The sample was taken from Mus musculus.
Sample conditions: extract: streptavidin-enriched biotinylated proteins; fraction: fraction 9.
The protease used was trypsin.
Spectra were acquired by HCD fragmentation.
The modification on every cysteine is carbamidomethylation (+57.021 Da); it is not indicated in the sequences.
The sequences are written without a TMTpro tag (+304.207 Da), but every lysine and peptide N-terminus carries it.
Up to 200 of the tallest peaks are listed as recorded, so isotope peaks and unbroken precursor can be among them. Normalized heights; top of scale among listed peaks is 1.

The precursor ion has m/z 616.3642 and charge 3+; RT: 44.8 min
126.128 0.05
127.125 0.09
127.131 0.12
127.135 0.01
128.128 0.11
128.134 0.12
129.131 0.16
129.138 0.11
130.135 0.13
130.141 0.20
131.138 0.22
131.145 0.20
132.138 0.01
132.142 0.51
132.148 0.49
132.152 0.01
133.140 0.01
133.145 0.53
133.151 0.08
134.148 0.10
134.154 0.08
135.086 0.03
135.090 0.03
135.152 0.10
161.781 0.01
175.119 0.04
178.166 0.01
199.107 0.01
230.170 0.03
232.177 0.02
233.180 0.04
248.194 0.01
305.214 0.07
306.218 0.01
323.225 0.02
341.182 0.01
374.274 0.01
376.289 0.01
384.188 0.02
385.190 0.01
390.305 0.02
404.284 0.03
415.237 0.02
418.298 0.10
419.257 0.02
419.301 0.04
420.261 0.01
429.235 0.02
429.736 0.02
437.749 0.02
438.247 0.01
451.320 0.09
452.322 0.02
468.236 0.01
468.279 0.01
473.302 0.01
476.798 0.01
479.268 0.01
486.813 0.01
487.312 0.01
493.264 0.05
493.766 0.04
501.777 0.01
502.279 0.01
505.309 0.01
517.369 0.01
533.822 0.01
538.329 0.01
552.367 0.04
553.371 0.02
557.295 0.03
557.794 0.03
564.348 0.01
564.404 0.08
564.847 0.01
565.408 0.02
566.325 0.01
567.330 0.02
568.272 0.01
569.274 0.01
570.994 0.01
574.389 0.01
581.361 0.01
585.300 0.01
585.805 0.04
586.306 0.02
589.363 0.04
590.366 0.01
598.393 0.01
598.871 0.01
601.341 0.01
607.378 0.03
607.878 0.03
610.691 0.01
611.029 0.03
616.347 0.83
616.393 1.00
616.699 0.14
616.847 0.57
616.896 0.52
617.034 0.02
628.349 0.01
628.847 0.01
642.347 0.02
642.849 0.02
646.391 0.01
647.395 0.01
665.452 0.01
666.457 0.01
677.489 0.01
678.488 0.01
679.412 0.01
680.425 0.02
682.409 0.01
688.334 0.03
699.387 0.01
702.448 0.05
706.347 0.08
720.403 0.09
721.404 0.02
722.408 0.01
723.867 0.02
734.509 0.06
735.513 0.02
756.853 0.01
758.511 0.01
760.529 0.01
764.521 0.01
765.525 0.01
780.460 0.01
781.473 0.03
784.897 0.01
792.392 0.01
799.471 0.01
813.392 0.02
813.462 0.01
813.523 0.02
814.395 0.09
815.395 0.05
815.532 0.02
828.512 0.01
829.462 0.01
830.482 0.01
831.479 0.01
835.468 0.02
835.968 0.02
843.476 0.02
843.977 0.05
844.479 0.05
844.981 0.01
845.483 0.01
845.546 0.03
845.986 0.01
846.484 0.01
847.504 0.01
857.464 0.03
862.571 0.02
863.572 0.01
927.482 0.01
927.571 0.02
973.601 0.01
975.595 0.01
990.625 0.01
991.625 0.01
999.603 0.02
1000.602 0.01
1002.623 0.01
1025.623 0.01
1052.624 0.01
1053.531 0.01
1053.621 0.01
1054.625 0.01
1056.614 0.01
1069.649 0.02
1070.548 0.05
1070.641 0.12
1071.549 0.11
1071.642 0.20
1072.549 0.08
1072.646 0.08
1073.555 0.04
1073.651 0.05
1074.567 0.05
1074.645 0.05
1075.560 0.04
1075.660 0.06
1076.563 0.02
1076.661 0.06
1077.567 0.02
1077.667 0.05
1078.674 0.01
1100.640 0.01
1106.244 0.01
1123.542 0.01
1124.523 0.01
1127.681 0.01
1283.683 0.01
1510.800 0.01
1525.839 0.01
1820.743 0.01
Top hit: VGQMHQQGILK (prob. 99%)
Modifications: only the fixed ones | Chemical formula: C69[13C]14H141N19[15N]4O21S | Calculated mass: 1846.0744 Da | Precursor mass error: -2.0 ppm | Intensity explained: 42% | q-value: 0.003 | Precursor neutral mass: 1846.071 Da | Residues the ladder does not order: G2-Q3
Assignments: 451.320 [y(1)]; 564.404 [y(2)]; 677.489 [y(3)]; 734.509 [y(4)]; 862.571 [y(5)]; 990.625 [y(6)]; 1127.681 [y(7)]; 564.348 [y(7)++]; 404.284 [b(1)]; 589.363 [b(3)]; 720.403 [b(4)]; 857.464 [b(5)]; 429.235 [b(5)++]; 493.264 [b(6)++]; 557.295 [b(7)++]; 585.805 [b(8)++]; 1283.683 [b(9)]; 642.347 [b(9)++]; 845.546 [y(5)-NH3]; 973.601 [y(6)-NH3]; 376.289 [a(1)]; 610.691 [parent-NH3+++]; 305.214 [whole tag]; 126.128 [tag reporter]; 127.125 [tag reporter]; 127.131 [tag reporter]; 127.135 [tag reporter]; 128.128 [tag reporter]; 128.134 [tag reporter]; 129.131 [tag reporter]; 129.138 [tag reporter]; 130.135 [tag reporter]; 130.141 [tag reporter]; 131.138 [tag reporter]; 131.145 [tag reporter]; 132.138 [tag reporter]; 132.142 [tag reporter]; 132.148 [tag reporter]; 132.152 [tag reporter]; 133.140 [tag reporter]; 133.145 [tag reporter]; 133.151 [tag reporter]; 134.148 [tag reporter]; 134.154 [tag reporter]; 135.152 [tag reporter]; 306.218 [whole tag isotope]; 429.736 [b(5)++ isotope]; 452.322 [y(1) isotope]; 493.766 [b(6)++ isotope]; 557.794 [b(7)++ isotope]; 564.847 [y(7)++ isotope]; 565.408 [y(2) isotope]; 586.306 [b(8)++ isotope]; 590.366 [b(3) isotope]; 642.849 [b(9)++ isotope]; 678.488 [y(3) isotope]; 721.404 [b(4) isotope]; 722.408 [b(4) 2nd isotope]; 735.513 [y(4) isotope]; 863.572 [y(5) isotope]; 991.625 [y(6) isotope]